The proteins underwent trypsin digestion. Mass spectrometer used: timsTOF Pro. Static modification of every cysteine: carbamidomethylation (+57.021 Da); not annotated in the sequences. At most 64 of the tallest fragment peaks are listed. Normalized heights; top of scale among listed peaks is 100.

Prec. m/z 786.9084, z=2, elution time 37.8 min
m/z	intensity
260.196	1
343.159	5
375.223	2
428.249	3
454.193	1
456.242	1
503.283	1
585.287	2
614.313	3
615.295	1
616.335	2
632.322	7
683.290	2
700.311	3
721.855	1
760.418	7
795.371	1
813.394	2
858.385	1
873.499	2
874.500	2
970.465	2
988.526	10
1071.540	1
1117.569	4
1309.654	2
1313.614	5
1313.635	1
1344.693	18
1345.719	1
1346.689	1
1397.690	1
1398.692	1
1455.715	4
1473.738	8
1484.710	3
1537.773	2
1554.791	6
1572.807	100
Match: VENLEDIKEQDIK
Confidence in the match: 99%
Mods: none; Elemental formula: C67H113N17O26; Calculated mass: 1571.8043 Da; Precursor error: -1.3 ppm; Matched intensity: 87%; Backbone bonds with an ion: 11 of 12
Peaks accounted for:
y(2): 260.196
b(3): 343.159
y(3): 375.223
y(7)-H2O^2: 428.249
b(4): 456.242
y(4): 503.283
b(5): 585.287
y(5)-H2O: 614.313
y(5)-NH3: 615.295
y(5): 632.322
b(6)-NH3: 683.290
b(6): 700.311
y(6): 760.418
b(7): 813.394
y(7): 873.499
y(7) isotope: 874.500
y(8): 988.526
y(9): 1117.569
b(11): 1313.614
y(11): 1344.693
y(12)-H2O: 1455.715
y(12): 1473.738
precursor: 1572.807